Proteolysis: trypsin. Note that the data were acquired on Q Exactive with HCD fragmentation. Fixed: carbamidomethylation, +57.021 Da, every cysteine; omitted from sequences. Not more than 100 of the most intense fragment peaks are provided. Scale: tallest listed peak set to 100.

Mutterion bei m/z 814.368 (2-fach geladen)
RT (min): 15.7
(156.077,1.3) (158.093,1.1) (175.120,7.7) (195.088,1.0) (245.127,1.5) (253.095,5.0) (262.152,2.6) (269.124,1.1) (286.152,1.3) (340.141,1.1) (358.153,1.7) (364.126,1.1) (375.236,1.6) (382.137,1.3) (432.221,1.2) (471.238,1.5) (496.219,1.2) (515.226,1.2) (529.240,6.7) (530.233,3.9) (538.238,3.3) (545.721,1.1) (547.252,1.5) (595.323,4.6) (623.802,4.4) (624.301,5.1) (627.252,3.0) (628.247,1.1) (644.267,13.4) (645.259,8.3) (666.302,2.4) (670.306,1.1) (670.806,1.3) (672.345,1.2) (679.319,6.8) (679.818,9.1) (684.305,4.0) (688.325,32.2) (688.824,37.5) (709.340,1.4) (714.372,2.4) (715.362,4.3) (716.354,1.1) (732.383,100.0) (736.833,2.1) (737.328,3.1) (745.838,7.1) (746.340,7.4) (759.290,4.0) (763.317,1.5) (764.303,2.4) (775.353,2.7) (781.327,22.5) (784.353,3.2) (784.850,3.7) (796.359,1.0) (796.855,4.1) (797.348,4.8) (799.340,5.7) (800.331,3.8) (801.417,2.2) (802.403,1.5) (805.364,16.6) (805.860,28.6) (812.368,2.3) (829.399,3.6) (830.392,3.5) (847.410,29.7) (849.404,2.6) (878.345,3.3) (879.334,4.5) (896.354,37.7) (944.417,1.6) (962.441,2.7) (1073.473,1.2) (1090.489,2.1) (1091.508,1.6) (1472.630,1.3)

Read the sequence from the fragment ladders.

Precursor neutral mass is 1626.721 Da (m/z 814.368, charge state 2+).

Take water plus a proton (19.018) as the start and read the y series from the C-terminus:
y1 175.120: +156.102 = R
y2 262.152: +87.032 = S
y3 375.236: +113.084 = L/I
y5 595.323: +220.087 = a gap that fits G + Y (order open)
y6 732.383: +137.060 = H
y7 847.410: +115.027 = D
y8 962.441: +115.031 = D
y9 1090.489: +128.048 = Q
Mass difference, last y ion to MH+: 537.24 = a gap, left open

The b ions, taken from the N-terminus, build up from a proton (1.007):
b2 253.095: +252.088 = a gap that fits D + H (order open)
b3 382.137: +129.042 = E
b4 538.238: +156.101 = R
b5 666.302: +128.064 = Q
b6 781.327: +115.025 = D
b7 896.354: +115.027 = D

That gives {252.088}ERQDDH{220.087}LSR; these steps do not settle the rest. I and L are not distinguished.

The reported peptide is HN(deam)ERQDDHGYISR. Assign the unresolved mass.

HN(deam) weighs 252.086, for the gap of 252.088.
GY weighs 220.085, for the gap of 220.087.
Whole peptide: calculated 1626.713 Da, measured 1626.721.

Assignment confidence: 99%
Labelled peaks:
  732.383 y6
  896.354 b7
  688.824 y11++ iso1
  688.325 y11++
  847.410 y7
  805.860 prec-NH3++
  781.327 b6
  805.364 prec-H2O++
  679.818 y11-H2O++ iso1
  175.120 y1
  746.340 y12++ iso1
  745.838 y12++
  679.319 y11-H2O++
  529.240 internal N(deam)ERQ
  624.301 y10++ iso1
  253.095 b2
  595.323 y5
  879.334 b7-NH3
  623.802 y10++
  715.362 y6-NH3
  829.399 y7-H2O
  538.238 b4
  878.345 b7-H2O
  737.328 y12-NH3++
  627.252 b10++
  962.441 y8
  262.152 y2
  666.302 b5
  714.372 y6-H2O
  764.303 b6-NH3
  736.833 y12-H2O++
  1090.489 y9
  358.153 internal HGY
  375.236 y3
  245.127 y2-NH3
  763.317 b6-H2O
  471.238 internal HGYI
  286.152 internal ER
  382.137 b3
  515.226 internal RQDD
  1073.473 y9-NH3
  545.721 b9++
  158.093 y1-NH3
  364.126 b3-H2O
  195.088 internal HG